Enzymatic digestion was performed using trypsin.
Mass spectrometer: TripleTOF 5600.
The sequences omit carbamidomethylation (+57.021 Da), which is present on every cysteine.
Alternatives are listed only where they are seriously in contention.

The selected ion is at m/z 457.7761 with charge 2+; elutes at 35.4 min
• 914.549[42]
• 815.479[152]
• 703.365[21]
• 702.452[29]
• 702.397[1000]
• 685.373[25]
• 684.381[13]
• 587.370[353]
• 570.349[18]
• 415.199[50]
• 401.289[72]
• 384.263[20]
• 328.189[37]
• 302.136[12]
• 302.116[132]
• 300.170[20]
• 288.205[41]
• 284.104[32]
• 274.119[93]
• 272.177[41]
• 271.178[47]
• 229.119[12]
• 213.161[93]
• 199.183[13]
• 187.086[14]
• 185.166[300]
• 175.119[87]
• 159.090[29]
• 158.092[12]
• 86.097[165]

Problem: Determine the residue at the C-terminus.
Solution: Residue: arginine (R).

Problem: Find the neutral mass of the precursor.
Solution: 913.538 Da, calculated as (m/z − 1.00728) × 2.

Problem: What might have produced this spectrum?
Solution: VIDWILR [0.99]

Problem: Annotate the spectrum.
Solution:
mz,ion
86.097,Imm-L/I
158.092,y1-NH3
159.090,Imm-W
175.119,y1
185.166,a2
213.161,b2
229.119,internal ID
271.178,y2-NH3
272.177,internal WI-CO
274.119,internal DW-CO
288.205,y2
300.170,internal WI
302.116,internal DW
328.189,b3
384.263,y3-NH3
401.289,y3
415.199,internal IDW
587.370,y4
684.381,y5-H2O
685.373,y5-NH3
702.397,y5
815.479,y6
914.549,p

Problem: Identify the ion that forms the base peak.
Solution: At m/z 702.397: y5, corresponding to the last 5 residues (DWILR), charge 1+.